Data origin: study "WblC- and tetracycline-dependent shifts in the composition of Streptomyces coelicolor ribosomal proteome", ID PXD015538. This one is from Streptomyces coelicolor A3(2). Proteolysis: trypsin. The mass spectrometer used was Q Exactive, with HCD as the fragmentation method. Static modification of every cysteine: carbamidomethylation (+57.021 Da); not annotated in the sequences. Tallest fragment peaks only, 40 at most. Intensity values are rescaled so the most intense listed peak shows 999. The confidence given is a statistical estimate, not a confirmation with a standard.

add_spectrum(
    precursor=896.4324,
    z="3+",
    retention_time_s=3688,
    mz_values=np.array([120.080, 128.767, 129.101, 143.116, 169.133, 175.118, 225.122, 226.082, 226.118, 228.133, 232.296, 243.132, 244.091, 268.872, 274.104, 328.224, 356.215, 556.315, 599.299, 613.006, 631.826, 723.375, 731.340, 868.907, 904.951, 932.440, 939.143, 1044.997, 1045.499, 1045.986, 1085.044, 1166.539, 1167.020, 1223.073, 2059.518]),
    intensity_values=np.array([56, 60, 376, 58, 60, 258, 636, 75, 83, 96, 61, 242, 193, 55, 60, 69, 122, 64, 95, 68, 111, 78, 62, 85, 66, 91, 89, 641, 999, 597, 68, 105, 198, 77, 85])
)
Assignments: {"y(1)": 175.118, "b(2)-H2O": 225.122, "b(2)": 243.132, "a(3)": 328.224, "b(3)": 356.215, "b(5)": 599.299, "y(10)^2": 631.826, "y(17)^2": 932.440, "y(19)^2": 1044.997, "y(19)^2 iso1": 1045.499, "y(21)^2": 1166.539, "y(22)^2": 1223.073}
Rank 1: (+42.01)-SILNEPQGASAAEDSYENELPVRR
Probability correct: 90%
Alternatives: none
Mods: acetylation on the N-terminus | Mass error: -3.0 ppm | Share of listed intensity explained: 56% | Bonds covered: 6 of 23 | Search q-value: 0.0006 | Organism: Streptomyces coelicolor | Measured neutral mass: 2686.275 Da